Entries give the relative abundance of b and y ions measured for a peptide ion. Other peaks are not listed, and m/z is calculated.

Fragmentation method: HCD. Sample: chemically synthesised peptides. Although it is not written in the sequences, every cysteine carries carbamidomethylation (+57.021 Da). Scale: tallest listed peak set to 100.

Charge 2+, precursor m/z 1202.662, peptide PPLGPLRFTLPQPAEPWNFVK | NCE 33
147.113 ... 5.1 "y1" | 195.113 ... 1.0 "b2" | 246.181 ... 6.4 "y2" | 308.197 ... 4.3 "b3" | 365.218 ... 4.2 "b4" | 393.250 ... 17.5 "y3" | 507.293 ... 27.9 "y4" | 659.388 ... 9.4 "b12++" |
693.372 ... 5.5 "y5" | 707.914 ... 1.7 "b13++" | 731.456 ... 4.7 "b7" | 743.432 ... 4.3 "b14++" | 790.425 ... 100.0 "y6" | 807.954 ... 28.9 "b15++" | 856.480 ... 7.2 "b16++" | 878.525 ... 2.1 "b8" |
919.467 ... 10.1 "y7" | 949.520 ... 7.3 "b17++" | 979.572 ... 7.2 "b9" | 1006.541 ... 26.8 "b18++" | 1020.557 ... 1.8 "y17++" | 1049.068 ... 4.2 "y18++" | 1080.075 ... 33.3 "b19++" | 1087.557 ... 32.0 "y9" |
1092.656 ... 42.2 "b10" | 1105.610 ... 4.7 "y19++" | 1129.610 ... 19.7 "b20++" | 1154.136 ... 19.8 "y20++" | 1189.709 ... 3.5 "b11" | 1312.668 ... 20.2 "y11" | 1317.768 ... 40.1 "b12" | 1425.753 ... 2.1 "y12" |
1485.858 ... 9.4 "b14" | 1614.900 ... 41.2 "b15" | 1898.032 ... 1.3 "b17"

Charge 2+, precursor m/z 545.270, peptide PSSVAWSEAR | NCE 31
175.119 ... 29.7 "y1" | 185.092 ... 51.6 "b2" | 246.156 ... 24.3 "y2" | 272.124 ... 28.1 "b3" | 371.193 ... 16.6 "b4" | 442.230 ... 11.0 "b5" | 462.231 ... 27.7 "y4" | 628.309 ... 19.3 "b6" |
648.310 ... 75.3 "y5" | 719.347 ... 100.0 "y6" | 818.416 ... 24.0 "y7" | 905.448 ... 64.4 "y8" | 992.480 ... 59.8 "y9"

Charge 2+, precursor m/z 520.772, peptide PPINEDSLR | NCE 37
175.119 ... 39.5 "y1" | 195.113 ... 12.9 "b2" | 308.197 ... 4.7 "b3" | 375.235 ... 38.0 "y3" | 422.240 ... 5.1 "b4" | 472.246 ... 46.0 "y8++" | 490.262 ... 17.2 "y4" | 551.282 ... 7.5 "b5" |
619.305 ... 16.7 "y5" | 733.348 ... 97.0 "y6" | 753.341 ... 4.7 "b7" | 846.432 ... 54.3 "y7" | 943.484 ... 100.0 "y8"

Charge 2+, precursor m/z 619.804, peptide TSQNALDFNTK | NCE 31
147.113 ... 16.5 "y1" | 189.087 ... 28.0 "b2" | 248.160 ... 23.3 "y2" | 317.146 ... 6.4 "b3" | 362.203 ... 32.1 "y3" | 431.188 ... 7.6 "b4" | 502.226 ... 14.3 "b5" | 509.272 ... 68.0 "y4" |
525.764 ... 5.8 "y9++" | 615.310 ... 2.6 "b6" | 624.299 ... 100.0 "y5" | 737.383 ... 89.7 "y6" | 808.420 ... 64.8 "y7" | 922.463 ... 95.0 "y8" | 1050.521 ... 12.7 "y9" | 1137.553 ... 6.4 "y10"

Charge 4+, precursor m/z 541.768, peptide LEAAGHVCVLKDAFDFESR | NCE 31
175.119 ... 6.1 "y1" | 243.134 ... 42.5 "b2" | 262.151 ... 21.0 "y2" | 290.148 ... 2.3 "b6++" | 314.171 ... 3.6 "b3" | 391.194 ... 7.2 "y3" | 538.262 ... 25.1 "y4" | 557.762 ... 13.6 "y9++" |
574.947 ... 10.6 "y14+++" | 593.954 ... 18.7 "y15+++" | 614.304 ... 6.6 "y10++" | 617.633 ... 27.2 "y16+++" | 641.312 ... 100.0 "y17+++" | 653.289 ... 24.8 "y5" | 682.853 ... 2.3 "b13++" | 684.327 ... 30.9 "y18+++" |
743.853 ... 16.4 "y12++" | 793.388 ... 15.3 "y13++" | 800.357 ... 23.1 "y6" | 871.394 ... 17.1 "y7" | 890.428 ... 11.8 "y15++" | 925.946 ... 5.8 "y16++" | 937.456 ... 4.6 "b9" | 986.421 ... 27.0 "y8" |
1114.516 ... 6.6 "y9" | 1227.600 ... 2.3 "y10"

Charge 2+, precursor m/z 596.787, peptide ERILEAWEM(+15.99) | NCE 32
166.053 ... 100.0 "y1" | 286.151 ... 6.4 "b2" | 295.096 ... 22.2 "y2" | 399.235 ... 3.6 "b3" | 449.743 ... 1.1 "b7++" | 481.175 ... 7.1 "y3" | 512.319 ... 12.5 "b4" | 514.264 ... 1.8 "b8++" |
552.212 ... 1.7 "y4" | 641.362 ... 41.7 "b5" | 712.399 ... 57.0 "b6" | 898.478 ... 61.7 "b7" | 1027.521 ... 47.6 "b8"

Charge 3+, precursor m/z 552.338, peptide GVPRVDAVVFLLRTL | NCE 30
132.102 ... 29.1 "y1" | 157.097 ... 17.0 "b2" | 254.150 ... 1.6 "b3" | 308.213 ... 1.8 "y5++" | 348.195 ... 4.9 "b7++" | 381.747 ... 7.3 "y6++" | 389.251 ... 20.5 "y3" | 397.730 ... 6.2 "b8++" |
410.251 ... 1.5 "b4" | 447.264 ... 4.1 "b9++" | 502.335 ... 84.0 "y4" | 509.319 ... 2.3 "b5" | 520.798 ... 4.0 "b10++" | 577.340 ... 1.7 "b11++" | 615.419 ... 72.8 "y5" | 624.346 ... 8.3 "b6" |
633.882 ... 2.5 "b12++" | 695.383 ... 45.8 "b7" | 711.933 ... 9.2 "b13++" | 749.959 ... 35.8 "y13++" | 762.487 ... 100.0 "y6" | 794.452 ... 97.2 "b8" | 861.556 ... 30.0 "y7" | 893.520 ... 44.0 "b9" |
1040.589 ... 12.7 "b10"

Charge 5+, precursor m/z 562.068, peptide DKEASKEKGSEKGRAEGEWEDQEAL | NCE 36
132.102 ... 100.0 "y1" | 187.090 ... 2.4 "b3++" | 203.139 ... 39.2 "y2" | 244.129 ... 16.9 "b2" | 354.180 ... 2.7 "b10+++" | 458.740 ... 4.8 "b8++" | 531.241 ... 2.6 "b5" | 595.288 ... 4.0 "b11++" |
639.648 ... 52.5 "b18+++" | 659.336 ... 5.4 "b6" | 701.675 ... 39.6 "b19+++" | 744.689 ... 37.9 "b20+++" | 765.897 ... 26.6 "b14++" | 783.031 ... 43.8 "b21+++" | 788.375 ... 11.9 "y21+++" | 788.378 ... 11.9 "b7" |
825.718 ... 10.0 "b22+++" | 865.937 ... 3.6 "b16++" | 958.969 ... 11.7 "b18++" | 1052.009 ... 7.8 "b19++" | 1116.530 ... 4.7 "b20++" | 1174.043 ... 4.3 "b21++"

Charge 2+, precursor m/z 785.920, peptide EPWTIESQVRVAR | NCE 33
175.119 ... 16.1 "y1" | 227.103 ... 2.8 "b2" | 246.156 ... 2.8 "y2" | 345.224 ... 4.8 "y3" | 408.246 ... 7.2 "y7++" | 413.182 ... 1.3 "b3" | 472.767 ... 1.5 "y8++" | 501.326 ... 1.6 "y4" |
514.230 ... 2.7 "b4" | 529.309 ... 2.3 "y9++" | 579.833 ... 4.2 "y10++" | 600.394 ... 0.7 "y5" | 627.314 ... 1.3 "b5" | 663.346 ... 0.5 "b11++" | 672.873 ... 10.0 "y11++" | 698.865 ... 0.9 "b12++" |
721.399 ... 100.0 "y12++" | 728.453 ... 0.6 "y6" | 815.485 ... 8.6 "y7" | 944.527 ... 5.5 "y8" | 1057.611 ... 4.2 "y9" | 1070.515 ... 0.7 "b9" | 1158.659 ... 4.6 "y10" | 1226.616 ... 0.8 "b10" |
1344.738 ... 2.5 "y11" | 1396.722 ... 6.4 "b12"

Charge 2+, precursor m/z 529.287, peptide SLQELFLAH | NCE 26
156.077 ... 34.6 "y1" | 201.123 ... 87.6 "b2" | 227.114 ... 37.2 "y2" | 244.137 ... 0.5 "y4++" | 300.679 ... 9.7 "y5++" | 329.182 ... 32.0 "b3" | 340.198 ... 47.7 "y3" | 429.229 ... 100.0 "y7++" |
458.225 ... 27.5 "b4" | 485.771 ... 14.2 "y8++" | 487.266 ... 80.1 "y4" | 571.309 ... 9.7 "b5" | 600.350 ... 58.0 "y5" | 718.377 ... 3.0 "b6" | 729.393 ... 92.7 "y6" | 831.461 ... 0.8 "b7" |
857.452 ... 87.9 "y7" | 902.498 ... 0.8 "b8" | 970.536 ... 0.4 "y8"

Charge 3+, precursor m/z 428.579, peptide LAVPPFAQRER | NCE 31
175.119 ... 7.6 "y1" | 185.128 ... 25.2 "b2" | 284.197 ... 1.0 "b3" | 304.162 ... 0.5 "y2" | 403.717 ... 2.1 "y6++" | 452.243 ... 38.9 "y7++" | 500.770 ... 100.0 "y8++" | 550.304 ... 23.3 "y9++" |
585.823 ... 16.3 "y10++" | 659.358 ... 1.4 "y5" | 806.427 ... 1.7 "y6" | 903.480 ... 6.1 "y7" | 1000.532 ... 0.5 "y8"